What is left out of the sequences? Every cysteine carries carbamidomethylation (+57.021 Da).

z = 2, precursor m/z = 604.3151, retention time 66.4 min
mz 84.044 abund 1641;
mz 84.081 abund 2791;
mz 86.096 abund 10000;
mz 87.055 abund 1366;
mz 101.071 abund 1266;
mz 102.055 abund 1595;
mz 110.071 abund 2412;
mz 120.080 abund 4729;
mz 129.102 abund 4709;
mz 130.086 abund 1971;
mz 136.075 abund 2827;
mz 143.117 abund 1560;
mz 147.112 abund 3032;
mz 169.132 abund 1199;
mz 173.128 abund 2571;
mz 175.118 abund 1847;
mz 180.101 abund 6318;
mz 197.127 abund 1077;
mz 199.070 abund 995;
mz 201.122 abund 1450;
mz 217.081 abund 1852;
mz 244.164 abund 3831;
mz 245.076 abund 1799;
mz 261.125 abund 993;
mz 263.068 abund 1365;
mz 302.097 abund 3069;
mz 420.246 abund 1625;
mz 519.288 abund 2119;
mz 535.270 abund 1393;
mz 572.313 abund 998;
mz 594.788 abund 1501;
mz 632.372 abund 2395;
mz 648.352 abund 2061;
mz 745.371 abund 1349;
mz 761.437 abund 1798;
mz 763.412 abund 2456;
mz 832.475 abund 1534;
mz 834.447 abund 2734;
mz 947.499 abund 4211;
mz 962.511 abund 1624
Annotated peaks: 147.112 [y1]; 420.246 [y4]; 535.270 [y5]; 648.352 [y6]; 761.437 [y7]; 832.475 [y8]; 947.499 [y9]; 261.125 [b2]; 129.102 [y1-H2O]; 130.086 [y1-NH3]; 197.127 [b2-CH4SO]; 572.313 [prec-CH4SO^2]; 84.081 [K-NH3 immonium]; 86.096 [L/I immonium]
Best candidate: LM(+15.99)DALIDSSVK 99%
Modified residues: oxidation on M2
Elemental formula: C51H90N12O19S
Calculated monoisotopic mass: 1206.6166 Da
Precursor error: -0.8 ppm
Matched intensity: 40%
Bond coverage: 7 of 10
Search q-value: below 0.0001
Measured neutral mass: 1206.616 Da
Order not shown by the fragments: L1-M2, S8-V10
Likely also present: DEGAAMIVTGSR, charge 2, m/z 603.79; its peaks: 175.118 [y1]; 245.076 [b2]; 302.097 [b3]; 519.288 [y5]; 632.372 [y6]; 763.412 [y7]; 834.447 [y8]; 962.511 [y10]

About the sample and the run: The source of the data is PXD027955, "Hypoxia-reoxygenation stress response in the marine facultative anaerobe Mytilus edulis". Sample: Mytilus edulis. The sample: material: digestive gland mitochondria; extract: phosphoprotein enrichment; treatment: normoxic control. Proteolytic enzyme: trypsin. Instrument of acquisition: Q Exactive.